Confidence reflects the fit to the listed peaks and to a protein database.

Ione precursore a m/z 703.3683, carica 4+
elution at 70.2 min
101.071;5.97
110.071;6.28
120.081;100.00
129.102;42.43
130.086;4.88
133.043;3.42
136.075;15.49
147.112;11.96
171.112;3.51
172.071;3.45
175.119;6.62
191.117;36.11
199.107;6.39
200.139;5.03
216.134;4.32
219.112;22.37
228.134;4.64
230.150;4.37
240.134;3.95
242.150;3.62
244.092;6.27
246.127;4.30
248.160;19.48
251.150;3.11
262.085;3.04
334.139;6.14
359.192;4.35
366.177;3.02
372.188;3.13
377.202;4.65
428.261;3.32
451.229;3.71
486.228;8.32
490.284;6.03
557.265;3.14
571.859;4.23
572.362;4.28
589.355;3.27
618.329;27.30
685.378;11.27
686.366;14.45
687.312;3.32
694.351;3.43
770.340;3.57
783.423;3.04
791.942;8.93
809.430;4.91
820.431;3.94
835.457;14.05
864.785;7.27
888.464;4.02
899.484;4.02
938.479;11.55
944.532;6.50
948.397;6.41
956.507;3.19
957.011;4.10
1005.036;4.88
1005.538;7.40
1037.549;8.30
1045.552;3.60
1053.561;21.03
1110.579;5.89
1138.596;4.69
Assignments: y1+ 147.112 | y2+ 248.160 | y3+ 377.202 | y4+ 490.284 | y5+ 589.355 | y14++ 791.942 | y15++ 835.457 | y16++ 899.484 | y17++ 956.507 | y18++ 1005.036 | y19++ 1053.561 | y20++ 1110.579 | y21+++ 783.423 | b2+ 219.112 | b3+ 334.139 | y1-H2O+ 129.102 | y1-NH3+ 130.086 | y2-H2O+ 230.150 | y3-H2O+ 359.192 | b6-NH3+ 687.312 | b14-H2O++ 770.340 | a2+ 191.117 | internal DQ 244.092 | internal DQK 372.188 | internal DQKN 486.228 | imm. Q 101.071 | imm. F 120.081 | y17++ iso1 957.011 | y18++ iso1 1005.538
Candidate peptides:
#1 FADQKNPPNQSSNERPPSLLVIETK at M+1 [90%]
Mods: none
Species: Homo sapiens
Observed mass: 2809.444 Da (M+1 peak)

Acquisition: Origin (species): Homo sapiens. Experimental condition: method: strong cation exchange fractionation; extract: strong cation exchange peptide fraction; fraction: SCX fraction X. Protease: trypsin. Ion dissociation was performed by HCD.